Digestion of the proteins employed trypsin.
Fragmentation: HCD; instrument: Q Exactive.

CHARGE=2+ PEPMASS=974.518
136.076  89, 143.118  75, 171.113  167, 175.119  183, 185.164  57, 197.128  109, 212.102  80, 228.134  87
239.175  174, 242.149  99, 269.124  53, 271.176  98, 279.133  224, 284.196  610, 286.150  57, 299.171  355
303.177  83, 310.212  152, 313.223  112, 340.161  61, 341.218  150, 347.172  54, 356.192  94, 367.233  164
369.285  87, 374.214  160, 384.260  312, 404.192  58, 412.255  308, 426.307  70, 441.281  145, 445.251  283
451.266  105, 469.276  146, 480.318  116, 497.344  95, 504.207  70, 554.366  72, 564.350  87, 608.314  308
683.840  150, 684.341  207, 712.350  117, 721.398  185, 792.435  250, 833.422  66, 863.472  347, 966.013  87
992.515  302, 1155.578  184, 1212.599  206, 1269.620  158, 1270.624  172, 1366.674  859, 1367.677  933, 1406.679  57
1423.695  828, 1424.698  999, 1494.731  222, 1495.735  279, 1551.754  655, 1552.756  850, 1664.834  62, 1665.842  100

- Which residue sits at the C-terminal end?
  Residue: arginine (R).

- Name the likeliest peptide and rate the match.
  LGIIGAGPGGYEAALYAAQR
Match probability: 99%

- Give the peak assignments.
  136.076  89 Imm-Y, 143.118  75 a2, 171.113  167 b2, 175.119  183 y1, 185.164  57 ?, 197.128  109 ?, 212.102  80 internal GPG, 228.134  87 ?
239.175  174 ?, 242.149  99 internal IGA, 269.124  53 internal GPGG, 271.176  98 ?, 279.133  224 ?, 284.196  610 b3, 286.150  57 y2-NH3, 299.171  355 internal IGAG
303.177  83 y2, 310.212  152 ?, 313.223  112 ?, 340.161  61 ?, 341.218  150 internal GIIG, 347.172  54 ?, 356.192  94 ?, 367.233  164 ?
369.285  87 ?, 374.214  160 y3, 384.260  312 ?, 404.192  58 ?, 412.255  308 ?, 426.307  70 ?, 441.281  145 ?, 445.251  283 y4
451.266  105 ?, 469.276  146 ?, 480.318  116 ?, 497.344  95 ?, 504.207  70 internal PGGYE, 554.366  72 ?, 564.350  87 b7-H2O, 608.314  308 y5
683.840  150 y13++, 684.341  207 y13++ isotope, 712.350  117 y14++, 721.398  185 y6, 792.435  250 y7, 833.422  66 ?, 863.472  347 y8, 966.013  87 ?
992.515  302 y9, 1155.578  184 y10, 1212.599  206 y11, 1269.620  158 y12, 1270.624  172 y12 isotope, 1366.674  859 y13, 1367.677  933 y13 isotope, 1406.679  57 y14-NH3
1423.695  828 y14, 1424.698  999 y14 isotope, 1494.731  222 y15, 1495.735  279 y15 isotope, 1551.754  655 y16, 1552.756  850 y16 isotope, 1664.834  62 y17, 1665.842  100 y17 isotope

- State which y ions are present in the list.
  y1, y2, y3, y4, y5, y6, y7, y8, y9, y10, y11, y12, y13, y14, y15, y16 and y17.

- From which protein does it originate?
  Dihydrolipoyl dehydrogenase (lpdA, B5Y9P9, Coprothermobacter proteolyticus), residues 3 to 22.

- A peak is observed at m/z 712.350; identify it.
  The ion y14++ accounts for m/z 712.350: the last 14 residues (GPGGYEAALYAAQR), charge 2+.